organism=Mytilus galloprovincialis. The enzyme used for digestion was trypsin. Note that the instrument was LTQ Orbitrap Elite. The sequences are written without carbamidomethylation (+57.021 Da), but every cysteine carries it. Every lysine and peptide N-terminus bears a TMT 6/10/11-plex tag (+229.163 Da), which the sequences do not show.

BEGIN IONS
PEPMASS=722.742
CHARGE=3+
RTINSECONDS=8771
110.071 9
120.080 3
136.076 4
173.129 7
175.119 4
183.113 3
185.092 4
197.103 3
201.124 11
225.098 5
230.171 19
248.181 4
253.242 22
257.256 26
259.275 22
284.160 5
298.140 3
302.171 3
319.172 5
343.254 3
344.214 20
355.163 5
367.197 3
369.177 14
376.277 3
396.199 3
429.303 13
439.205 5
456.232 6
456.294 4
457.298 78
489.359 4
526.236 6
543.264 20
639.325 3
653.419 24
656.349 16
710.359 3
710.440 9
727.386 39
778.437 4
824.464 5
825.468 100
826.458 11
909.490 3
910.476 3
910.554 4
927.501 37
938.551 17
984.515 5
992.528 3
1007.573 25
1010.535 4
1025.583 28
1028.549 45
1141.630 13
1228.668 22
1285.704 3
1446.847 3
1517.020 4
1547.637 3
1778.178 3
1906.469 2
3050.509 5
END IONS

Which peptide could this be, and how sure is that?
NIPVGDISLTTVALSHSGR - very high

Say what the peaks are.
175.119 -> y1 | 319.172 -> y3 | 456.232 -> y4 | 543.264 -> y5 | 656.349 -> y6 | 727.386 -> y7 | 826.458 -> y8 | 927.501 -> y9 | 1028.549 -> y10 | 1141.630 -> y11 | 1228.668 -> y12 | 344.214 -> b1 | 457.298 -> b2 | 653.419 -> b4 | 710.440 -> b5 | 825.468 -> b6 | 938.551 -> b7 | 1025.583 -> b8 | 439.205 -> y4-NH3 | 526.236 -> y5-NH3 | 639.325 -> y6-NH3 | 710.359 -> y7-NH3 | 909.490 -> y9-H2O | 910.476 -> y9-NH3 | 1010.535 -> y10-H2O | 1007.573 -> b8-H2O | 429.303 -> a2 | 910.554 -> a7 | 173.129 -> internal-IS-CO | 183.113 -> internal-IS-H2O | 197.103 -> internal-SH-CO | 201.124 -> internal-IS | 225.098 -> internal-SH | 284.160 -> internal-SLT-H2O | 302.171 -> internal-SLT | 369.177 -> internal-PVGD | 110.071 -> H immonium | 230.171 -> whole tag

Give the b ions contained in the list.
b1, b2, b4, b5, b6, b7 and b8.

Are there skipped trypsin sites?
None present.

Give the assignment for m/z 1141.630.
At m/z 1141.630: y11, corresponding to the last 11 residues (LTTVALSHSGR), charge 1+.

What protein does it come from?
EML-like second beta-propeller domain-containing protein (MGAL_10B092170B, A0A8B6GWZ7), residues 620 to 638; it is shared, with other genes numbering 1.